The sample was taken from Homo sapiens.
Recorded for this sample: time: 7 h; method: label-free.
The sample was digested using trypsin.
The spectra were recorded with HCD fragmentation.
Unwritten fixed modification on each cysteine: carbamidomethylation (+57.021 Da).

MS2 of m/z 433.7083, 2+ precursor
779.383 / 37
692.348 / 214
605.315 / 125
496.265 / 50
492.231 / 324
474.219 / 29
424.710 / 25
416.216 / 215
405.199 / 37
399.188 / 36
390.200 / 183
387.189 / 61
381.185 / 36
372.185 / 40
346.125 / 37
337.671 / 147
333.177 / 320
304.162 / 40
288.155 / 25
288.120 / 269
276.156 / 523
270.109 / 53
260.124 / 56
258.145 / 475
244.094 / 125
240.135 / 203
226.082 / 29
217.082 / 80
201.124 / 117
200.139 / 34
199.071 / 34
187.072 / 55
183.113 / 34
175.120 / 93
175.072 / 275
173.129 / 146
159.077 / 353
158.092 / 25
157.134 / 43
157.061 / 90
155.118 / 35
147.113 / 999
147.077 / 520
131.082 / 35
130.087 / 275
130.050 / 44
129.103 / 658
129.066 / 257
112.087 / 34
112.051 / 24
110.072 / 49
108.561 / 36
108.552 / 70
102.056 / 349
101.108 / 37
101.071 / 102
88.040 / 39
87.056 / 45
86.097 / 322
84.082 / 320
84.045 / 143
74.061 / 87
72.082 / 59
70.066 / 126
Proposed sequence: SSSISEEK 99%
Elemental formula: C34H59N9O17
Calculated monoisotopic mass: 865.4029 Da
Explained intensity: 68%
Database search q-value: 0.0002
Order not fixed by the main ion series: none
Fragment annotation:
  147.113 y1
  276.156 y2
  405.199 y3
  492.231 y4
  605.315 y5
  692.348 y6
  779.383 y7
  175.072 b2
  129.103 y1-H2O
  130.087 y1-NH3
  258.145 y2-H2O
  387.189 y3-H2O
  474.219 y4-H2O
  337.671 y6-H2O 2+
  381.185 y7-H2O 2+
  157.061 b2-H2O
  244.094 b3-H2O
  147.077 a2
  173.129 internal SI-CO
  183.113 internal SI-H2O
  199.071 internal SE-H2O
  201.124 internal SI
  217.082 internal SE
  288.155 internal SSI
  346.125 internal SEE
  84.045 imm E-H2O
  84.082 imm K-NH3
  86.097 imm L/I
  101.108 imm K
  102.056 imm E